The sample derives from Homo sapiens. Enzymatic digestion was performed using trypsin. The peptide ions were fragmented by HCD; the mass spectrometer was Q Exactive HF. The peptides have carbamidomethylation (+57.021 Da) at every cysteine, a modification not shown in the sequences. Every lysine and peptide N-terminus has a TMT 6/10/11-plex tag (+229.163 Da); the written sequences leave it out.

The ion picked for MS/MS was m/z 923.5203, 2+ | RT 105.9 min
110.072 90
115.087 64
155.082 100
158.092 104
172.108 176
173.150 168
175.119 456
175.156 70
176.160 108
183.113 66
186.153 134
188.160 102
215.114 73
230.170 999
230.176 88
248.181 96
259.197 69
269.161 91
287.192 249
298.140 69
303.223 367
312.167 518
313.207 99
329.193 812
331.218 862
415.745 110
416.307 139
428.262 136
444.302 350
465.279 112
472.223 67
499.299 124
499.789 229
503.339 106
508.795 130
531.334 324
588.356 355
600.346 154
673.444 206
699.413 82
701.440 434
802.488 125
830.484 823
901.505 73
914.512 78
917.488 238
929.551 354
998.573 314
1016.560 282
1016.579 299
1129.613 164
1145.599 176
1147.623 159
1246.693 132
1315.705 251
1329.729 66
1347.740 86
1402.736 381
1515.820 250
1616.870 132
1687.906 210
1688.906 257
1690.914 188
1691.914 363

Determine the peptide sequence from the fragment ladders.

Neutral mass 1845.026 Da (precursor m/z 923.5203, 2+).

y series, C-terminal end first, starting from the mass of water plus a proton (19.018):
y1 175.119: +156.101 = R
y3 329.193: +154.074 = a gap consistent with G + P
y4 428.262: +99.069 = V
y5 499.299: +71.037 = A
y6 600.346: +101.047 = T
y7 699.413: +99.067 = V
y9 917.488: +218.075 = a gap consistent with A + M(+15.99), or M + S
y10 1016.560: +99.072 = V
y11 1145.599: +129.039 = E
y13 1315.705: +170.106 = a gap consistent with A + V, or G + L/I
y14 1402.736: +87.031 = S
y15 1515.820: +113.084 = L/I
Going from the last y ion to the whole peptide (MH+): 330.21 = T with the terminal +229.16

Start at 1.007 (a proton) and follow the b series from the N-terminus:
b1 331.218: +330.211 = T with the terminal +229.16
b2 444.302: +113.084 = L/I
b3 531.334: +87.032 = S
b4 588.356: +57.022 = G
b5 701.440: +113.084 = L/I
b6 830.484: +129.044 = E
b7 929.551: +99.067 = V
b8 1016.579: +87.028 = S
b9 1147.623: +131.044 = M
b10 1246.693: +99.070 = V
b11 1347.740: +101.047 = T

So far the sequence reads TLSGLEVSMVTAV<154.074>R, with masses in place of the unread parts. I and L are not distinguished.

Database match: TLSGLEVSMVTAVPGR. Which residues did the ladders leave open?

The gap of 154.074 is PG, calculated 154.074.
Total: 1845.023 Da calculated, 1845.026 Da from the precursor.

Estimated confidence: 99%
Fragment matches: 155.082: internal-PG; 158.092: y1-NH3; 175.119: y1; 215.114: y2-NH3; 230.170: cleaved tag; 303.223: a1; 312.167: y3-NH3; 329.193: y3; 331.218: b1; 416.307: a2; 428.262: y4; 444.302: b2; 499.299: y5; 503.339: a3; 531.334: b3; 588.356: b4; 600.346: y6; 673.444: a5; 699.413: y7; 701.440: b5; 802.488: a6; 830.484: b6; 914.512: p-H2O^2; 917.488: y9; 929.551: b7; 998.573: b8-H2O; 1016.560: y10; 1016.579: b8; 1129.613: b9-H2O; 1145.599: y11; 1147.623: b9; 1246.693: b10; 1315.705: y13; 1329.729: b11-H2O; 1347.740: b11; 1402.736: y14; 1515.820: y15